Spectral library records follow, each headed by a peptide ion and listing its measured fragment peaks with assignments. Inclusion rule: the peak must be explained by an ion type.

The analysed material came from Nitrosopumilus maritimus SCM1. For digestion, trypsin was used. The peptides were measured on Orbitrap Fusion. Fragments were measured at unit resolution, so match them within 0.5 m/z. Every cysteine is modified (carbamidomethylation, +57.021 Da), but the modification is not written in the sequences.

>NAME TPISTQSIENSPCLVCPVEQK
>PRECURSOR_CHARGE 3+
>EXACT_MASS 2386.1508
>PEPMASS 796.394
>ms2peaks
600.4|100 (y5)
615.4|96 (y10²⁺)
760.4|94 (y6)
1229.7|70 (y10)
1230.7|61 (y10 13C)
859.5|60 (y7)
940.5|54 (b9-NH3)
761.4|34 (y6 13C)
972.5|33 (y8)
1158.7|33 (b11)
860.6|31 (y7 13C)
1159.6|28 (b11 13C)
1132.6|27 (y9)
828.5|27 (b8)
957.5|27 (b9)
973.6|25 (y8 13C)
810.5|24 (b8-H2O)
601.4|24 (y5 13C)
715.4|23 (b7)
697.3|23 (b7-H2O)
628.3|22 (b6)
275.1|21 (y2)
1071.5|20 (b10)
199.2|19 (b2)
//
Chance of being right: 99%

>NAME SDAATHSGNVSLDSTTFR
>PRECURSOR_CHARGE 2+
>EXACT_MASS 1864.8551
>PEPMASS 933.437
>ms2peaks
1283.7|100 (y12)
1196.6|73 (y11)
832.4|62 (y16²⁺)
924.4|54 (p-H2O²⁺)
926.5|44 (y8)
1420.7|44 (y13)
710.9|41 (y13²⁺)
1284.7|40 (y12 13C)
611.4|32 (y5)
1197.6|27 (y11 13C)
670.3|25 (b7)
1521.8|20 (y14)
583.2|20 (b6)
565.3|20 (b6-H2O)
927.4|19 (y8 13C)
761.4|19 (y14²⁺)
940.5|17 (b10)
274.0|17 (b3)
1255.6|15 (b13)
1421.7|15 (y13 13C)
1025.6|15 (y9)
1139.6|14 (y10)
796.9|14 (y15²⁺)
175.1|14 (y1 or a2)
555.3|14 (a6)
841.3|13 (b9)
428.1|11 (b5-H2O)
203.1|10 (b2)
823.4|10 (b9-H2O)
1140.6|9 (b12)
345.2|9 (b4)
839.5|9 (y7)
752.4|9 (y14-H2O²⁺)
1256.6|9 (b13 13C)
726.4|9 (y6)
524.3|8 (y4)
612.3|8 (y5 13C)
727.3|8 (b8)
446.2|8 (b5)
//
Chance of being right: 99%

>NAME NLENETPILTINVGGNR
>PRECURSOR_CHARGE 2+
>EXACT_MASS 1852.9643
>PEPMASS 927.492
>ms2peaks
1153.8|100 (y11)
1154.7|86 (y11 13C)
1024.5|47 (b9)
911.5|38 (b8)
1254.8|31 (y12)
1255.7|30 (y12 13C)
830.5|26 (y8)
1025.6|24 (b9 13C)
228.2|23 (b2)
683.4|22 (b6-H2O)
403.3|22 (y4)
616.3|22 (y6)
701.3|20 (b6)
943.6|19 (y9)
200.1|19 (a2)
471.1|18 (b4)
912.6|18 (b8 13C)
893.4|16 (b8-H2O)
729.4|16 (y7)
357.2|15 (b3)
583.2|15 (b5-NH3)
600.3|14 (b5)
454.2|14 (b4-NH3)
//
Chance of being right: 99%